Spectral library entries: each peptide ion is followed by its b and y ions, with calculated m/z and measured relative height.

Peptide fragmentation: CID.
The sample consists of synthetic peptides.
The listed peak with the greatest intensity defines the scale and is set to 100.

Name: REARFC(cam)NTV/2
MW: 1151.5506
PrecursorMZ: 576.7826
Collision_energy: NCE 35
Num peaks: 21
219.134 12 y2
257.148 18 b4^2
286.151 54 b2
330.682 7 b5^2
333.177 5 y3
357.188 17 b3
398.692 2 y6^2
410.698 24 b6^2
434.211 1 y7^2
467.719 91 b7^2
493.208 3 y4
498.732 2 y8^2
513.289 27 b4
640.276 8 y5
660.358 7 b5
796.377 8 y6
820.388 4 b6
867.414 100 y7
934.431 2 b7
996.457 46 y8
1035.479 2 b8

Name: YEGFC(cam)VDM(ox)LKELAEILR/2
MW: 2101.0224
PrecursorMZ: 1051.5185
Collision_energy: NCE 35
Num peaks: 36
350.135 14 b3
401.287 6 y3
486.298 13 y8^2
497.203 8 b4
530.330 23 y4
542.840 3 y9^2
601.367 36 y5
630.275 8 b10^2
657.234 7 b5
694.797 12 b11^2
714.451 78 y6
723.405 16 y12^2
751.339 5 b12^2
803.421 44 y13^2
843.493 82 y7
871.329 53 b7
905.466 100 y15^2
907.921 46 b15^2
964.463 32 b16^2
969.987 43 y16^2
971.588 89 y8
1018.365 47 b8
1084.672 52 y9
1131.448 10 b9
1231.708 85 y10
1259.543 26 b10
1346.735 63 y11
1388.586 28 b11
1445.803 48 y12
1501.670 25 b12
1572.707 11 b13
1605.834 18 y13
1701.750 20 b14
1752.902 2 y14
1814.834 20 b15
1927.918 17 b16

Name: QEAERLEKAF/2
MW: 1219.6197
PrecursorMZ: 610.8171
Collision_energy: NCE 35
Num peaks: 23
237.123 9 y2
258.108 6 b2
304.176 1 y5^2
329.146 5 b3
364.190 1 b6^2
365.218 12 y3
382.227 4 y6^2
458.188 3 b4
482.267 9 y8^2
492.759 17 b8^2
494.261 5 y4
528.278 100 b9^2
546.788 6 y9^2
607.345 1 y5
614.289 1 b5
727.373 10 b6
763.446 9 y6
856.416 22 b7
892.489 6 y7
963.526 10 y8
984.511 11 b8
1055.548 1 b9
1092.568 1 y9

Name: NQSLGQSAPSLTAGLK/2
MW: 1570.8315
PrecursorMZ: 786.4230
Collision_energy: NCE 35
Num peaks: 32
243.109 12 b2
260.197 2 y2
317.218 6 y3
330.141 5 b3
388.255 10 y4
429.258 1 y9^2
443.225 7 b4
472.774 1 y10^2
489.303 22 y5
500.246 5 b5
565.314 4 y12^2
602.387 6 y6
628.305 18 b6
665.372 8 y14^2
689.419 4 y7
715.337 19 b7
729.402 8 y15^2
786.374 1 b8
786.472 1 y8
857.509 65 y9
883.427 1 b9
944.541 78 y10
970.459 2 b10
1072.600 23 y11
1083.543 5 b11
1129.621 100 y12
1184.591 4 b12
1242.705 21 y13
1255.628 4 b13
1312.649 4 b14
1329.737 39 y14
1425.733 7 b15

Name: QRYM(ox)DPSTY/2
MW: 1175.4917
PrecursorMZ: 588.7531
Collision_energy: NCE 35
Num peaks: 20
182.081 12 y1
283.129 22 y2
285.167 5 b2
298.136 1 b4^2
355.650 1 b5^2
370.161 2 y3
404.176 7 b6^2
447.692 7 b7^2
448.230 7 b3
467.214 62 y4
498.216 100 b8^2
524.724 2 y8^2
582.241 6 y5
595.266 9 b4
710.293 70 b5
729.276 1 y6
807.345 6 b6
892.339 9 y7
894.377 28 b7
995.425 12 b8

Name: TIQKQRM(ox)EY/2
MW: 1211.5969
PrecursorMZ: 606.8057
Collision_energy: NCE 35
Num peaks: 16
182.081 11 y1
215.139 33 b2
236.150 5 b4^2
343.198 46 b3
378.230 36 b6^2
451.747 51 b7^2
458.159 5 y3
471.293 4 b4
499.740 73 y7^2
516.269 100 b8^2
599.351 38 b5
742.319 74 y5
755.452 36 b6
870.414 33 y6
902.488 5 b7
998.472 37 y7

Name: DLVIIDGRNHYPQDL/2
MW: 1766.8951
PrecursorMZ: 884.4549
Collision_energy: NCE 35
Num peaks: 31
328.187 19 b3
375.187 2 y3
441.271 18 b4
472.240 50 y4
550.268 8 y9^2
554.355 7 b5
567.307 11 b10^2
607.781 11 y10^2
635.304 19 y5
648.838 4 b11^2
664.323 17 y11^2
669.382 8 b6
697.365 4 b12^2
720.865 17 y12^2
726.403 3 b7
761.394 17 b13^2
770.399 10 y13^2
772.362 5 y6
818.908 65 b14^2
826.941 34 y14^2
996.547 4 b9
1042.506 3 y8
1099.528 55 y9
1133.606 25 b10
1214.555 49 y10
1296.670 100 b11
1327.639 21 y11
1393.722 1 b12
1440.723 6 y12
1521.781 1 b13
1539.791 1 y13

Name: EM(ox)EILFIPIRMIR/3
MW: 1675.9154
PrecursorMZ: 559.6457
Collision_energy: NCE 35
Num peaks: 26
175.119 3 y1
210.125 1 y3^2
277.085 2 b2
288.176 3 y4^2
288.203 3 y2
393.244 25 y6^2
406.128 2 b3
419.243 3 y3
449.786 28 y7^2
519.212 5 b4
523.321 93 y8^2
575.345 1 y4
579.863 100 y9^2
629.847 3 b10^2
632.296 2 b5
636.405 16 y10^2
688.429 2 y5
695.367 2 b11^2
700.926 23 y11^2
779.364 1 b6
785.481 1 y6
892.448 4 b7
898.565 1 y7
989.501 2 b8
1045.634 1 y8
1158.718 1 y9

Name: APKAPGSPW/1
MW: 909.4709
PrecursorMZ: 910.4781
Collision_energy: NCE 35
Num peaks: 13
297.192 2 b3
302.150 29 y2
368.229 6 b4
389.182 7 y3
446.203 1 y4
465.282 1 b5
522.303 2 b6
543.256 100 y5
609.336 47 b7
614.293 51 y6
706.388 8 b8
742.388 59 y7
839.441 4 y8